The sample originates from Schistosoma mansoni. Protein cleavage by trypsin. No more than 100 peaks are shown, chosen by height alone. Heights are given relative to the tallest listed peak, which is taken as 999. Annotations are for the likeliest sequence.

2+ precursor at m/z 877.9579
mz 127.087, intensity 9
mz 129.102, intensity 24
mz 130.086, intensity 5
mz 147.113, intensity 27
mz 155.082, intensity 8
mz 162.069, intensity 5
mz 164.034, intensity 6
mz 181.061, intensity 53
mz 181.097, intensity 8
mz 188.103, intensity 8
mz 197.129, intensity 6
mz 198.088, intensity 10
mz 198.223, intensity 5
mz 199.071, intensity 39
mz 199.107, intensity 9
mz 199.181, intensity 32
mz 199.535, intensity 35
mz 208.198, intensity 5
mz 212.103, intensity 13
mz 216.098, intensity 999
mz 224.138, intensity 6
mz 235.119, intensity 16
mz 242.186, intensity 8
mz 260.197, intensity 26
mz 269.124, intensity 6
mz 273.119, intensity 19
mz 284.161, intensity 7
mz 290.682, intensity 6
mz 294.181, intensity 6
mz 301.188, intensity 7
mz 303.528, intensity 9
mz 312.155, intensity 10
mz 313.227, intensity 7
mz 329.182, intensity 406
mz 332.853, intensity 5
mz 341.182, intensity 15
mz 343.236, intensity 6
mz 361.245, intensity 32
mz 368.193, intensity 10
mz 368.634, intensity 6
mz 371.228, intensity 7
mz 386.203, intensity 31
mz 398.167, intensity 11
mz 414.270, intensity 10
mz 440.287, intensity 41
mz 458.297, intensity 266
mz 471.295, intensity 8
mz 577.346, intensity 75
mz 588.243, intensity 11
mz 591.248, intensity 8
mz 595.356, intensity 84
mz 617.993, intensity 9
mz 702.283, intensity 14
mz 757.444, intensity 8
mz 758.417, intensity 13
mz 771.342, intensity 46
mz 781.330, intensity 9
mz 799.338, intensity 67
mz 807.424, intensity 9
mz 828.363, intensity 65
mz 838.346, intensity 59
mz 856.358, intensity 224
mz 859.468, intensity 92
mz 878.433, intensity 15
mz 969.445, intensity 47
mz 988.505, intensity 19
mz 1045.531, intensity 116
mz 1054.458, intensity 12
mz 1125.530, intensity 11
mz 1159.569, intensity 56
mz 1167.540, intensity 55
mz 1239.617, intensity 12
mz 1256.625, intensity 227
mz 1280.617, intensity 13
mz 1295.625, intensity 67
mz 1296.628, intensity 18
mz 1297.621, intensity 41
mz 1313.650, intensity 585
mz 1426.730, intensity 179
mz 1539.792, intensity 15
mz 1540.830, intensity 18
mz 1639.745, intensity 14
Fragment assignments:
147.11 y1
260.20 y2
361.25 y3
458.30 y4
595.36 y5
758.42 y6
859.47 y7
988.51 y8
1045.53 y9
1159.57 y10
1256.63 y11
1313.65 y12
1426.73 y13
216.10 b2
329.18 b3
1297.62 b12
129.10 y1-H2O
130.09 y1-NH3
242.19 y2-H2O
343.24 y3-H2O
440.29 y4-H2O
577.35 y5-H2O
1295.63 y12-H2O
198.09 b2-H2O
199.07 b2-NH3
312.16 b3-NH3
188.10 a2
301.19 a3
127.09 internal-GP-CO
155.08 internal-GP
181.10 internal-PT-H2O
199.11 internal-PT
212.10 internal-PN
235.12 internal-HP
269.12 internal-GPN
398.17 internal-PNGE
1296.63 y12-H2O M+1
Possible peptides: {"SQIIGPNGETYHPTLK": "near certain"}
Mods: none | Theoretical neutral mass: 1753.8999 Da | Share of listed intensity explained: 77% | Bond coverage: 14 of 15 | Protein: Annexin (A0A3Q0KHN3) | Protein positions: 6-21 | Taxon: Schistosoma mansoni | Residues whose order the peaks leave open: S1-Q2